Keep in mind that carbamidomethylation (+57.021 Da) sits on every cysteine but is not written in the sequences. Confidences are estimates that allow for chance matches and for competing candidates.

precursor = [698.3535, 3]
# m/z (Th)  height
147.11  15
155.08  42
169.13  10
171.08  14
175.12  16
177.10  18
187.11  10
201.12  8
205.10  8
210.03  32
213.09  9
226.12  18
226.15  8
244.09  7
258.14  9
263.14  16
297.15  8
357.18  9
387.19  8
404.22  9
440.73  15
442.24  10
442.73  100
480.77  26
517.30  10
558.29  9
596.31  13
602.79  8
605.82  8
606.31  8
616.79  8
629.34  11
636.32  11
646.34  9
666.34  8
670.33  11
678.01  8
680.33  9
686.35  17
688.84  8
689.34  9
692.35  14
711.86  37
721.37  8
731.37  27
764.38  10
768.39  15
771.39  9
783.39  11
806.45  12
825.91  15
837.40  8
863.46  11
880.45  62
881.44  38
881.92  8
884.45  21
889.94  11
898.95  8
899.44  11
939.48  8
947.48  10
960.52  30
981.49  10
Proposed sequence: ANKQDLPDAMKPHEIQEK as its M+1 isotope
Chance of being right: 0.90
Chemical formula: C89H146N26O30S | Matched intensity: 29% | Taxon: Homo sapiens | Measured neutral mass: 2092.039 Da (M+1 peak) | Residues whose order the peaks leave open: A1-N2, P7-D8, A9-K11, I15-E17
Marked peaks: 880.45 is y7, 711.86 is y12++, 825.91 is y14++, 440.73 is y7++, 768.39 is y13++, 147.11 is y1, 692.35 is prec-NH3+++, 889.94 is y15++, 636.32 is y16+++, 783.39 is y6, 442.24 is b4, 517.30 is y4, 258.14 is y2-H2O, 646.34 is y5, 357.18 is internal QDL, 606.31 is y10++ 13C, 605.82 is y10++, 297.15 is b3-NH3, 387.19 is y3-NH3

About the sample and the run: Sample organism: Homo sapiens. Experimental condition: material: lung tissue; clinical group: adjacent non-malignant lung tissue; method: nanoLC-MS/MS, Q Exactive Plus, data-dependent, label-free. MS/MS fragmentation: HCD.